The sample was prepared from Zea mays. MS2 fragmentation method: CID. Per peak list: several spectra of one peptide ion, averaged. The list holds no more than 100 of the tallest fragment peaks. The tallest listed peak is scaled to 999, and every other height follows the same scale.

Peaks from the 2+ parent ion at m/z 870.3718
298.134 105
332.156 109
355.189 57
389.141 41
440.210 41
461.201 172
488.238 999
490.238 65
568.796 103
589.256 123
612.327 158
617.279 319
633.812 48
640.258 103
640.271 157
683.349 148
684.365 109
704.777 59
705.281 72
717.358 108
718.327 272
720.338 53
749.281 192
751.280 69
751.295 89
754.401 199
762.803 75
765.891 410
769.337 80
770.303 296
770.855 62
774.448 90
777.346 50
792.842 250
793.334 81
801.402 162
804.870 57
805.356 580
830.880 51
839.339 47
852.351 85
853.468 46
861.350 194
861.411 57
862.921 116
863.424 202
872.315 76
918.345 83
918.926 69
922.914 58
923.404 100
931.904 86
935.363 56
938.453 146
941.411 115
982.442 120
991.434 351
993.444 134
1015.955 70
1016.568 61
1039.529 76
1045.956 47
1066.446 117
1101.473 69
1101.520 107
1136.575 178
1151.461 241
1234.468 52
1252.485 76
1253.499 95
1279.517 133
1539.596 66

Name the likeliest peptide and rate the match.
SLMEQC[Carbamidomethyl]WSTEPSER
Est. probability: 99%
Other possibilities: nothing close

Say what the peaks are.
488.238 y4, 805.356 y7, 991.434 y8, 617.279 y5, 770.303 y12^2, 718.327 y6, 1151.461 y9, 861.350 precursor-H2O^2, 749.281 b6, 461.201 b4, 1279.517 y10, 589.256 b5, 332.156 b3, 640.258 y10^2, 1253.499 b10 M+1, 1252.485 b10, 705.281 y11^2 M+1, 1539.596 y12, 704.777 y11^2, 935.363 b7, 1234.468 b10-H2O, 389.141 internal-MEQ

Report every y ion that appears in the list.
y4, y5, y6, y7, y8, y9, y10, y11 and y12.

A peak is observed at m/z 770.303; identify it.
The peak at m/z 770.303 is assigned to y12^2, which represents the last 12 residues (MEQCWSTEPSER), charge 2+.